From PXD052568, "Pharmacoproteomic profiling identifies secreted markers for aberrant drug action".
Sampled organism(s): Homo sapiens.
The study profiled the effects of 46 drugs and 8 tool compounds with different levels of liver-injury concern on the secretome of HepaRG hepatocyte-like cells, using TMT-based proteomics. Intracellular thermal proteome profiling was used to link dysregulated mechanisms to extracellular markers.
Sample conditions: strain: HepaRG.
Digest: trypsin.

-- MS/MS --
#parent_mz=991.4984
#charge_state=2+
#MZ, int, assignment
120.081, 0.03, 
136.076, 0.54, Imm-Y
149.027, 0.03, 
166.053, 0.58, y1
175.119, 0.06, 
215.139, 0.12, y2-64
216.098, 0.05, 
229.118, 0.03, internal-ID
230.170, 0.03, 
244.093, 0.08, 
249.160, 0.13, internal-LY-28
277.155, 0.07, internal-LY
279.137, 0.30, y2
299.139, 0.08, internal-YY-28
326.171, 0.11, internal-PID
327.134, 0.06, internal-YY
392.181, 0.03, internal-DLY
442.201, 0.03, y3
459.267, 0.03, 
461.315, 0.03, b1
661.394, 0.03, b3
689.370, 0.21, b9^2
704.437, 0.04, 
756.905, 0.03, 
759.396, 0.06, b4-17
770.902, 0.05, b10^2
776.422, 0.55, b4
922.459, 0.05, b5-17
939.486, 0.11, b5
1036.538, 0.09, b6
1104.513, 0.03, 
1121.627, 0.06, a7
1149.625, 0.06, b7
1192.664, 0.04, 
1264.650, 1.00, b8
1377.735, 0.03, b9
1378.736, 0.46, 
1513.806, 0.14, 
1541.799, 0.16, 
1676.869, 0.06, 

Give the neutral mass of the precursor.
It comes to 1980.982 Da, via (m/z − 1.00728) × 2.

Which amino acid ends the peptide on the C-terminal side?
Methionine (M).

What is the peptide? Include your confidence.
(tmtpro)-RAEDYPIDLYYLM(ox)
Est. probability: 0.99